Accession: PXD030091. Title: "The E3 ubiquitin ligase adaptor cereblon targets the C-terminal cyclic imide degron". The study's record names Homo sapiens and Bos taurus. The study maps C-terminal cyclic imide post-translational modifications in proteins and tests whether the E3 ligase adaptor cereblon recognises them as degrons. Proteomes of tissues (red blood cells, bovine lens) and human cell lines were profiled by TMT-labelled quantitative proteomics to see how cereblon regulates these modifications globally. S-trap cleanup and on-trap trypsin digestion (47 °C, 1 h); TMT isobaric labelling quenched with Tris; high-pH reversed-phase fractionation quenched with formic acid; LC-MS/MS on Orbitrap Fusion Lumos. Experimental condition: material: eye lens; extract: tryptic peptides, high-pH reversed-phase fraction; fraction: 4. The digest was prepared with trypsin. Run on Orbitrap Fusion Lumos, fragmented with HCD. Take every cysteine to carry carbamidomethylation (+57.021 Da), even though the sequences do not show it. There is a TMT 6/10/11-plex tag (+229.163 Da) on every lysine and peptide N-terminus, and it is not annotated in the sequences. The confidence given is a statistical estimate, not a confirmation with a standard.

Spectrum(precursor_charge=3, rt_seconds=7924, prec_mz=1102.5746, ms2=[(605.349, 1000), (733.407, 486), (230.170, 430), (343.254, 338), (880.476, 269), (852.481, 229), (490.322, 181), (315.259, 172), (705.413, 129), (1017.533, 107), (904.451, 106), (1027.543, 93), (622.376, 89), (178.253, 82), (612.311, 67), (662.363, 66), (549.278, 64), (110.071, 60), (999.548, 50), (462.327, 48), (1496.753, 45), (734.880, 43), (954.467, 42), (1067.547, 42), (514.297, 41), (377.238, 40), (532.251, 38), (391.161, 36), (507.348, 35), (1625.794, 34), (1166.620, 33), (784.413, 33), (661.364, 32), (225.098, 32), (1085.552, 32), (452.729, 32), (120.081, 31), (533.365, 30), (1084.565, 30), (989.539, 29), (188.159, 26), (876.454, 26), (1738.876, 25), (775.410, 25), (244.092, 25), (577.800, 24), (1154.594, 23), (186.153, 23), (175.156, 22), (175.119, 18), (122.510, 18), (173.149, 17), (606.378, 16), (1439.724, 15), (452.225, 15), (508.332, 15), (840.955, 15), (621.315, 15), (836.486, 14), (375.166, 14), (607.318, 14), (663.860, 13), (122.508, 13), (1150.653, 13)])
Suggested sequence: FHFNEIHSLNVLEGSWVLYELPNYR - 0.90
Modified residues: only the fixed ones
Molecular formula: C153[13C]4H226N37[15N]O41
Calculated monoisotopic mass: 3304.6872 Da
Precursor error: +4.5 ppm
Bond coverage: 20 of 24
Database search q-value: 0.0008
Source protein: Gamma-crystallin D (CRYGD, P08209)
Protein positions: 116-140
Species: Bos taurus
Annotated peaks:
  230.170 intact tag
  1017.533 b6
  904.451 b5
  612.311 b8-18^2
  662.363 y5
  549.278 y4
  110.071 imm(H)
  1496.753 y12
  734.880 b10^2
  954.467 y7
  1067.547 y8
  514.297 b2
  377.238 b1
  532.251 y4-17
  391.161 internal-FNE
  1625.794 y13
  1166.620 y9
  784.413 b11^2
  661.364 b3
  452.729 b5^2
  120.081 imm(F)
  989.539 a6
  876.454 a5
  1738.876 y14
  775.410 b4
  577.800 b7^2
  1154.594 b7
  175.119 y1
  1439.724 y11
  452.225 y3
  840.955 b12^2
  621.315 b8^2
  375.166 internal-PNY